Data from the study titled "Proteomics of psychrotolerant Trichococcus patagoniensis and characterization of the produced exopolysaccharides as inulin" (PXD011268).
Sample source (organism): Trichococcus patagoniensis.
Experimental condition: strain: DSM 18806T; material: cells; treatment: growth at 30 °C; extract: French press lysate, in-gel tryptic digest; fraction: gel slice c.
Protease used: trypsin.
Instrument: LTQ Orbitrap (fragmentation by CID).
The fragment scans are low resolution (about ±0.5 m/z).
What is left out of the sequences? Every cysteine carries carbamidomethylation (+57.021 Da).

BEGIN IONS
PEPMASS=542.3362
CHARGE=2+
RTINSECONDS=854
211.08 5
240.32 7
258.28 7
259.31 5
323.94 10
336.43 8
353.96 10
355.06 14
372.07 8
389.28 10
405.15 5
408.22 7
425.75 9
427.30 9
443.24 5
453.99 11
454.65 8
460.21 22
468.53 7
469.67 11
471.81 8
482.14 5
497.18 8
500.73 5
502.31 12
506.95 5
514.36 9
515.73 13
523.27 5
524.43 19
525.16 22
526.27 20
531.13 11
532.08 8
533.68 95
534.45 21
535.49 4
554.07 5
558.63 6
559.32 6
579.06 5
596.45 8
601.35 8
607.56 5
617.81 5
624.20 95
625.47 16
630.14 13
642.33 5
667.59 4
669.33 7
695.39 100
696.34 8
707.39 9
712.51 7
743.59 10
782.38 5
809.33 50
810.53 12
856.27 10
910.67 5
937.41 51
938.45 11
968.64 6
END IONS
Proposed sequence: ARIIAVANQK (prob. 0.99)
Mods: none
Calculated mass: 1082.6560 Da
Matched intensity: 48%
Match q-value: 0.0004
Protein match: Sporulation initiation inhibitor protein Soj (C8U37_11312, A0A2T5IIF2)
Residues: 2-11
Organism: Trichococcus patagoniensis
Fragment ions:
* 389.28 = y3
* 460.21 = y4
* 559.32 = y5
* 630.14 = y6
* 856.27 = y8
* 453.99 = b4
* 525.16 = b5
* 624.20 = b6
* 695.39 = b7
* 809.33 = b8
* 937.41 = b9
* 211.08 = b2-NH3
* 323.94 = b3-NH3
* 497.18 = a5
* 372.07 = y3-NH3 or y7 2+
* 696.34 = b7 M+1
* 938.45 = b9 M+1